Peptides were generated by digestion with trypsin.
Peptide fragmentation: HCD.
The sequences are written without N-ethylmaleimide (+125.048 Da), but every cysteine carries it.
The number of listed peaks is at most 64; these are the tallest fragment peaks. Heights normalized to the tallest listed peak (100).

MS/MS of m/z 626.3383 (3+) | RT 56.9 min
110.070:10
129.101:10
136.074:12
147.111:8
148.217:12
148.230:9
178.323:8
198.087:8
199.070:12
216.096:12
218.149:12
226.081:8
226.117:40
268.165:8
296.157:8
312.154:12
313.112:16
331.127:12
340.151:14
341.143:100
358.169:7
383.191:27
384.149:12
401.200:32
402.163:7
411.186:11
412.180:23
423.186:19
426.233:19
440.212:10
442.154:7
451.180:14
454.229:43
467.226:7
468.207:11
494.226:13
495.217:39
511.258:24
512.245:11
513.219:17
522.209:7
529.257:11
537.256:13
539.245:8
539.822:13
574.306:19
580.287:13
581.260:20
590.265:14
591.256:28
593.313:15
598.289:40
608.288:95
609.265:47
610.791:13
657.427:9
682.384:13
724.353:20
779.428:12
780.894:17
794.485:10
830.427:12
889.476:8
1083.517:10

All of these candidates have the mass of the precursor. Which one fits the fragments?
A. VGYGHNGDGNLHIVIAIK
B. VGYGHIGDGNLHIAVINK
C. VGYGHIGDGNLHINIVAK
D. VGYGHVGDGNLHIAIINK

C (VGYGHIGDGNLHINIVAK). Series b and y, matched ions: 4 for A, 9 for B, 13 for C and 4 for D.

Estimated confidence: confident, 99%
Annotated peaks: immonium H 110.070; a2 129.101; immonium Y 136.074; y1 147.111; y2 218.149; y10^2 539.822; y16^3 574.306; y17^3 593.313; b12^2 610.791; y6 657.427; y13^2 682.384; b14^2 724.353; y15^2 779.428; b15^2 780.894; y7 794.485; b16^2 830.427; y17^2 889.476; b11 1083.517